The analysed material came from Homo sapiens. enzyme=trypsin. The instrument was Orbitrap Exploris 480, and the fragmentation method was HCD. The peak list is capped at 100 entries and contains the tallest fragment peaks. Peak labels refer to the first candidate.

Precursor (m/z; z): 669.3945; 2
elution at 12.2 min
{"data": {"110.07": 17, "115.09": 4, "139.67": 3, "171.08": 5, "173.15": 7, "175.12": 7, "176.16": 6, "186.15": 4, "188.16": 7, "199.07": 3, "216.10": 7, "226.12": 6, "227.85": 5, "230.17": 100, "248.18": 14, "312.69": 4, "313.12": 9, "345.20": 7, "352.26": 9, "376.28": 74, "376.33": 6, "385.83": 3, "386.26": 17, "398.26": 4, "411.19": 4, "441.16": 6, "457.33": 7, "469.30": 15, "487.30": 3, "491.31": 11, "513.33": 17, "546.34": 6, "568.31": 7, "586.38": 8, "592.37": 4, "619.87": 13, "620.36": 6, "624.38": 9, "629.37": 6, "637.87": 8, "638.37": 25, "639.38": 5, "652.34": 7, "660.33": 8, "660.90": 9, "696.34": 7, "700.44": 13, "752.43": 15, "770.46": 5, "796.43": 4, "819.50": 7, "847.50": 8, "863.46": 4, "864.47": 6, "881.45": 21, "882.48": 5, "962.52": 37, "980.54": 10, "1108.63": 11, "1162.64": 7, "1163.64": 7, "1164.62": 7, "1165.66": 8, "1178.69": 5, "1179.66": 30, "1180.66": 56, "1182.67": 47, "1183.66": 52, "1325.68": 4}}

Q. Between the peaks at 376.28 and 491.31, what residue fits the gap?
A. Gap 115.03: aspartate (D), residue mass 115.03.

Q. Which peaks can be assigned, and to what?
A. {"230.17": "whole tag", "376.28": "y1+", "962.52": "b6+", "638.37": "y3+", "881.45": "y5+", "752.43": "y4+", "700.44": "b4+", "619.87": "y6++", "491.31": "y2+", "847.50": "b5+", "586.38": "b3+", "457.33": "b2+", "819.50": "a5+", "620.36": "y3-H2O+", "863.46": "y5-H2O+"}

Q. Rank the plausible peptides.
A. VK(+229.16)ENFDK(+229.16)
Conf.: 99%
Next best: -

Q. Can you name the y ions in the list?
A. y1, y2, y3, y4, y5 and y6.

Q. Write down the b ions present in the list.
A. b2, b3, b4, b5 and b6.

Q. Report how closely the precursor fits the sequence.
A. That is an error of -0.9 ppm, since the calculated m/z is 669.3951.

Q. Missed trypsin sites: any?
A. 1 (after K2).